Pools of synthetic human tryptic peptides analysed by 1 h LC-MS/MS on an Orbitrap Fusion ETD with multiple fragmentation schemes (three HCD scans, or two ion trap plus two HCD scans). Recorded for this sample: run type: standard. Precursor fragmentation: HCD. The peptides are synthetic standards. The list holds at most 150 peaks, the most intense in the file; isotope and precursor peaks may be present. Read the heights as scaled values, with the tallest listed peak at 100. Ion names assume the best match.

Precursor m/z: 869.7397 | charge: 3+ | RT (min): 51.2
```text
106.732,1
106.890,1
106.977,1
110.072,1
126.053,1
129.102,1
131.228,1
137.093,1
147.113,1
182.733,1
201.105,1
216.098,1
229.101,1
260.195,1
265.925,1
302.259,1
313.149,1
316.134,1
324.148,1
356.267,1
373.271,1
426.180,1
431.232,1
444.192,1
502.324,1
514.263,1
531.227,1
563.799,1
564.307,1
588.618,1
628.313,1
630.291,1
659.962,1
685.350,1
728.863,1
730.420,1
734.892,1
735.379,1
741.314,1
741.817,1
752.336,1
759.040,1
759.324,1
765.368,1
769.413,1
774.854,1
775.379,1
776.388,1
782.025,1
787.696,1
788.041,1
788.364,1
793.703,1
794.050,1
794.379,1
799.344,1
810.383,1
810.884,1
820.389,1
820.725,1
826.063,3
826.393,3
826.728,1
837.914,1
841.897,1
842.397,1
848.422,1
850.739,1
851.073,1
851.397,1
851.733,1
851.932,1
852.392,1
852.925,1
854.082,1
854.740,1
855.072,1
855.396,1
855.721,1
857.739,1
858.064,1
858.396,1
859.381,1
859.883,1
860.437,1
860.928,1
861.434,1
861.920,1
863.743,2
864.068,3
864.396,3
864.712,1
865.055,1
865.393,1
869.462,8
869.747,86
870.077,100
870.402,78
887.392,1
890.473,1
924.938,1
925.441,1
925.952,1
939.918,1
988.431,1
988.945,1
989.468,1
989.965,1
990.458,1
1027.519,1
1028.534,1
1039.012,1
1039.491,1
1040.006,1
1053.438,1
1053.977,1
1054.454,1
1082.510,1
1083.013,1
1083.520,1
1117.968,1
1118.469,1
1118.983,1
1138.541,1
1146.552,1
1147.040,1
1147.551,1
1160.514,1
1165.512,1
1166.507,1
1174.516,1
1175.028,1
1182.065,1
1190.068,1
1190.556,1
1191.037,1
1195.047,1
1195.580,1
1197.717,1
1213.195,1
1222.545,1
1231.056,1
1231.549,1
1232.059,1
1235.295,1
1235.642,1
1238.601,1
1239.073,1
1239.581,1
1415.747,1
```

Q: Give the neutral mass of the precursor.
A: With 1.00728 as the proton mass, (m/z − 1.00728) × 3 = 2606.197 Da.

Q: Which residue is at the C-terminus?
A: Lysine, i.e. K.

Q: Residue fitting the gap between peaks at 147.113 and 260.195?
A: The gap is 113.082, which matches leucine or isoleucine (L/I), residue mass 113.084.

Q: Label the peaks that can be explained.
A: {"147.113": "y1", "260.195": "y2", "502.324": "y4", "730.420": "y6", "890.473": "y7", "1027.519": "y8", "514.263": "y8^2", "563.799": "y9^2", "628.313": "y10^2", "685.350": "y11^2", "728.863": "y12^2", "810.383": "y13^2", "860.928": "y14^2", "924.938": "y15^2", "989.468": "y16^2", "1039.012": "y17^2", "1082.510": "y18^2", "1146.552": "y19^2", "1190.068": "y20^2", "1238.601": "y21^2", "826.063": "y21^3", "229.101": "b2", "316.134": "b3", "444.192": "b4", "531.227": "b5", "630.291": "b6", "759.324": "b7", "887.392": "b8", "988.431": "b9", "859.381": "b15^2", "1053.438": "b18^2", "1117.968": "b19^2", "1174.516": "b20^2", "1231.056": "b21^2", "129.102": "y1-18", "426.180": "b4-18", "741.314": "b7-18", "1165.512": "b20-18^2", "1222.545": "b21-17^2", "201.105": "a2", "863.743": "p-18^3", "864.068": "p-17^3", "869.747": "p^3", "216.098": "SQ internal", "313.149": "PSQ internal", "110.072": "imm(H)", "810.884": "y13^2 iso1", "826.393": "y21^3 iso1", "826.728": "y21^3 iso2", "859.883": "b15^2 iso1", "861.434": "y14^2 iso1", "864.396": "p-17^3 iso1", "870.077": "p^3 iso1", "925.441": "y15^2 iso1", "989.965": "y16^2 iso1", "990.458": "y16^2 iso2", "1083.013": "y18^2 iso1", "1083.520": "y18^2 iso2", "1118.469": "b19^2 iso1", "1175.028": "b20^2 iso1", "1231.549": "b21^2 iso1", "1232.059": "b21^2 iso2"}

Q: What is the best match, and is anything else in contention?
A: MPSQSVEQTYSNEVHC[Carbamidomethyl]VEEILK, 99%